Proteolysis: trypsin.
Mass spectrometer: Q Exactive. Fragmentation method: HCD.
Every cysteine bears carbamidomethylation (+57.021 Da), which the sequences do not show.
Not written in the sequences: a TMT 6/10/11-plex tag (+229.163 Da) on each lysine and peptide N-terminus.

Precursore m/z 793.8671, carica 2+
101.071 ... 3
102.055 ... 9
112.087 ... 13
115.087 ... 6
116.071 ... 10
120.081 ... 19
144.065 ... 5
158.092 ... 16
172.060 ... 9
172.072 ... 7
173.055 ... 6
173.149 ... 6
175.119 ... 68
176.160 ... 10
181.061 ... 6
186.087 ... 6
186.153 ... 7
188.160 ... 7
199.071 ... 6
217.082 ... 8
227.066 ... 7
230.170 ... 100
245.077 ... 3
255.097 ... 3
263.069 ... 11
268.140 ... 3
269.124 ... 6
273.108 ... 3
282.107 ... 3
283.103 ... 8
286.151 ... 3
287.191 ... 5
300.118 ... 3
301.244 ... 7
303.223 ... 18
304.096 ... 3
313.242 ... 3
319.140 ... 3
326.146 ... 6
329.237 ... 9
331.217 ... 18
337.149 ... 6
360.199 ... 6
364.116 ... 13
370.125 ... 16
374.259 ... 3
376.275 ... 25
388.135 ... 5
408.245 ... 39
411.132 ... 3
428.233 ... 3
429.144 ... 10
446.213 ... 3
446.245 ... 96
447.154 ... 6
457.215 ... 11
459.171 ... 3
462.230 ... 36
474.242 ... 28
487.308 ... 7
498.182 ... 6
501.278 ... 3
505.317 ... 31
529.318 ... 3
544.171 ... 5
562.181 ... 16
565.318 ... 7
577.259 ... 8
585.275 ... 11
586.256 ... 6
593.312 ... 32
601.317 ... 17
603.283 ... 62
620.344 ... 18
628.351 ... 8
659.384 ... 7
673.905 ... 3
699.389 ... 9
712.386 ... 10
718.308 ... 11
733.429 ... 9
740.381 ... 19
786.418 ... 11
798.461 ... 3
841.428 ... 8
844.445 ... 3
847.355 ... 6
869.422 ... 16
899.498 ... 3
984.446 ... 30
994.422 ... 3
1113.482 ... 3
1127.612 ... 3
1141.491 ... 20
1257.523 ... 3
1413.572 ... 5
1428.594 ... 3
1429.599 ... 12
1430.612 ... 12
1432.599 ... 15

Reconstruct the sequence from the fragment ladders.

The 2+ precursor ion, m/z 793.8671, has neutral mass 1585.720 Da.

For the y series, read from the C-terminus and start from water plus a proton (19.018):
y1 175.119: +156.101 = R
y3 360.199: +185.080 = possibly A + N, or G + Q (order not shown)
y4 474.242: +114.043 = N
y5 603.283: +129.041 = E
y6 718.308: +115.025 = D
y7 847.355: +129.047 = E
y8 994.422: +147.067 = F
y9 1141.491: +147.069 = F
From: last y ion; to: whole peptide (MH+); difference: 445.24 = possibly D + T, or E + S, after taking off the terminal +229.16 (order not shown)

b ions in order from the N-terminus, measured from a proton (1.007):
b1 331.217: +330.210 = T with the terminal +229.16
b2 446.245: +115.028 = D
b3 593.312: +147.067 = F
b4 740.381: +147.069 = F
b5 869.422: +129.041 = E
b6 984.446: +115.024 = D

The steps fix TDFFEDEN{185.080}R, where a mass stands for residues that they leave open.

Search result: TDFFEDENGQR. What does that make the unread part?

Gap 185.080 -> GQ (185.080)
Peptide mass: 1585.721 Da (calculated).

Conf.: 99%
What each peak is: 101.071 immonium Q, 102.055 immonium E, 112.087 immonium R-17, 120.081 immonium F, 158.092 y1-17, 172.072 int. NG, 175.119 y1, 186.087 int. GQ, 217.082 int. ED-28, 227.066 int. ED-18, 230.170 tag ion, 245.077 int. ED, 286.151 y2-17, 303.223 a1, 331.217 b1, 360.199 y3, 428.233 b2-18, 446.245 b2, 457.215 y4-17, 474.242 y4, 565.318 a3, 585.275 y5-18, 586.256 y5-17, 593.312 b3, 603.283 y5, 712.386 a4, 718.308 y6, 740.381 b4, 841.428 a5, 847.355 y7, 869.422 b5, 984.446 b6, 994.422 y8, 1141.491 y9